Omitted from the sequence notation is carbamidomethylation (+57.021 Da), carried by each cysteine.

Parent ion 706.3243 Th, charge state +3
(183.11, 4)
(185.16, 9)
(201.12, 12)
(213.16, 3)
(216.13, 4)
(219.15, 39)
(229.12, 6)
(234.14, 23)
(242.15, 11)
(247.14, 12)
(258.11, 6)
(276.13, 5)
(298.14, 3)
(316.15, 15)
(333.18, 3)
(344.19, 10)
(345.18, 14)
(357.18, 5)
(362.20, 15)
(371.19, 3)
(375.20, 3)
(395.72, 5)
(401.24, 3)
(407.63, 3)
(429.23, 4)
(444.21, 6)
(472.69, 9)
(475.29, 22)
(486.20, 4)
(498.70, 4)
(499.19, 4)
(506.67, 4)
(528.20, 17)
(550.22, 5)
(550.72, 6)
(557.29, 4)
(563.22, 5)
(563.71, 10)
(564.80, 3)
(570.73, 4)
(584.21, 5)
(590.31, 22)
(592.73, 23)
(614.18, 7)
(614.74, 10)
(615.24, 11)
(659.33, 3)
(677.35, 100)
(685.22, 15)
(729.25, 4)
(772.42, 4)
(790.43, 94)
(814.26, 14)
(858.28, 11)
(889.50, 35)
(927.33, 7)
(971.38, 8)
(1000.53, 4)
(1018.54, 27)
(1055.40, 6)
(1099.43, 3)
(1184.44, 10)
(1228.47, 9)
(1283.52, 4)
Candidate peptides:
* VFQTEAELQEVISDLQSK and an iron(III) ion in place of three protons (+52.911 Da), position not fixed by the fragments - 90%
From protein: DNA repair protein RAD50 (RAD50, Q92878)
Location: 687-704
Taxon: Homo sapiens
Measured neutral mass: 2115.951 Da
Interpreted peaks:
(183.11, 4) "int IS-H2O"
(185.16, 9) "int VI-CO"
(201.12, 12) "int IS"
(213.16, 3) "int VI"
(216.13, 4) "y2-H2O"
(219.15, 39) "a2"
(229.12, 6) "int EV"
(234.14, 23) "y2"
(242.15, 11) "int LQ"
(247.14, 12) "b2"
(258.11, 6) "int QE"
(276.13, 5) "int FQ"
(298.14, 3) "int ISD-H2O"
(316.15, 15) "int ISD"
(333.18, 3) "?"
(344.19, 10) "y3-H2O"
(345.18, 14) "y3-NH3"
(357.18, 5) "int QEV"
(362.20, 15) "y3"
(371.19, 3) "int ELQ"
(375.20, 3) "b3"
(395.72, 5) "y7++"
(401.24, 3) "?"
(407.63, 3) "?"
(429.23, 4) "int EVIS"
(444.21, 6) "int SDLQ"
(472.69, 9) "?"
(475.29, 22) "y4"
(486.20, 4) "?"
(498.70, 4) "?"
(499.19, 4) "?"
(506.67, 4) "?"
(528.20, 17) "?"
(550.22, 5) "?"
(550.72, 6) "?"
(557.29, 4) "?"
(563.22, 5) "?"
(563.71, 10) "?"
(564.80, 3) "y10-H2O++"
(570.73, 4) "?"
(584.21, 5) "?"
(590.31, 22) "y5"
(592.73, 23) "?"
(614.18, 7) "?"
(614.74, 10) "?"
(615.24, 11) "?"
(659.33, 3) "y6-H2O"
(677.35, 100) "y6"
(685.22, 15) "?"
(729.25, 4) "?"
(772.42, 4) "y7-H2O"
(790.43, 94) "y7"
(814.26, 14) "?"
(858.28, 11) "b7"
(889.50, 35) "y8"
(927.33, 7) "?"
(971.38, 8) "b8"
(1000.53, 4) "y9-H2O"
(1018.54, 27) "y9"
(1055.40, 6) "?"
(1099.43, 3) "b9"
(1184.44, 10) "?"
(1228.47, 9) "b10"
(1283.52, 4) "?"

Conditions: Organism of origin: Homo sapiens. Sample conditions: material: purified recombinant MRN complex with ATM and DNA; strain: Expi293F (expression host); treatment: BS3 crosslinking with 80 bp dsDNA, ATP and ATM; extract: in-gel trypsin digest. Proteins were subjected to digestion with trypsin. The data come from Orbitrap Exploris 480. These are deconvoluted peaks, so an ion of higher charge, the precursor included, can appear at its 1+ m/z.